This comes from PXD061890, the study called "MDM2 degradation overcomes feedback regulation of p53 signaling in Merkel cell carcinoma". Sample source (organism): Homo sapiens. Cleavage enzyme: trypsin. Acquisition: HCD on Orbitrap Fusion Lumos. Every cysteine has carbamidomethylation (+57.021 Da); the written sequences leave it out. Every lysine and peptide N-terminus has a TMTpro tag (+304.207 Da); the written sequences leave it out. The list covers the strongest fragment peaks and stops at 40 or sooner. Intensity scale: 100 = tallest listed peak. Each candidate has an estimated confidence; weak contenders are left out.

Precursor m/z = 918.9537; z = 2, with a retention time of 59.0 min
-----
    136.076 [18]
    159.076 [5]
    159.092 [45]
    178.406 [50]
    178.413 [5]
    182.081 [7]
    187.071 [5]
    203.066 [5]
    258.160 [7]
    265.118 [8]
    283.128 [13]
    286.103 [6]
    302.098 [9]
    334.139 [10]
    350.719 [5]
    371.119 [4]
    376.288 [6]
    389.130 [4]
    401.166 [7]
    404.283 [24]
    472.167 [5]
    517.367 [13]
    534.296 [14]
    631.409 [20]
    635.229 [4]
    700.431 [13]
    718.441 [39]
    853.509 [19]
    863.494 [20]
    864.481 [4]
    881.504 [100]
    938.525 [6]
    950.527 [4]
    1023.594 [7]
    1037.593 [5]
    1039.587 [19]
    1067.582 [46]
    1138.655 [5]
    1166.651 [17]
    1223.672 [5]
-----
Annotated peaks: Imm-Y at 136.076; int GE-CO at 159.076; Imm-W at 159.092; y1 at 182.081; int GE at 187.071; int DS at 203.066; y2-H2O at 265.118; y2 at 283.128; int GED at 302.098; a1 at 376.288; int GEDS at 389.130; int VGED at 401.166; b1 at 404.283; b2 at 517.367; b3 at 631.409; b4-H2O at 700.431; b4 at 718.441; a5 at 853.509; b5-H2O at 863.494; b5-NH3 at 864.481; b5 at 881.504; a6 at 1039.587; b6 at 1067.582; a7 at 1138.655; b7 at 1166.651; b8 at 1223.672
Matches:
- VLNSYWVGEDSTY: firm, 99%
PTMs: only the fixed ones
Matched intensity: 78%
Bonds covered: 10 of 12
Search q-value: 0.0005
Neutral mass: 1835.893 Da
Order not fixed by the main ion series: E9-S11